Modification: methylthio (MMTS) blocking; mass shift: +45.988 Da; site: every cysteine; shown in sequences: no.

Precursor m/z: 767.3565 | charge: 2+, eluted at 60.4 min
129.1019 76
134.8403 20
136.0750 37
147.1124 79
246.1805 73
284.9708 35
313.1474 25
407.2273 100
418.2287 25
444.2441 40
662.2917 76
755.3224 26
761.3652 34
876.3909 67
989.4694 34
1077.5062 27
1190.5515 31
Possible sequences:
  QGASNSLDVEDGDVK 0.99
Modified residues: none
Chemical formula: C61H100N18O28
Precursor mass error: +2.0 ppm
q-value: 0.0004
Source protein: Cytoplasmic tRNA 2-thiolation protein 2 (NCS2, P53923)
Protein positions: 425-439
Protein's organism: Saccharomyces cerevisiae
Neutral mass: 1532.698 Da
Ions assigned: 147.1124 is y1+, 662.2917 is y6+, 129.1019 is y1-H2O+, 246.1805 is y2+, 876.3909 is y8+, 989.4694 is y9+, 761.3652 is y7+, 1190.5515 is y11+, 755.3224 is b8-H2O+, 418.2287 is y4+

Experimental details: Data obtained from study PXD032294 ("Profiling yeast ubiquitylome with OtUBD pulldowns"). Source organism: Saccharomyces cerevisiae. Protease: trypsin. Data were collected on Q Exactive.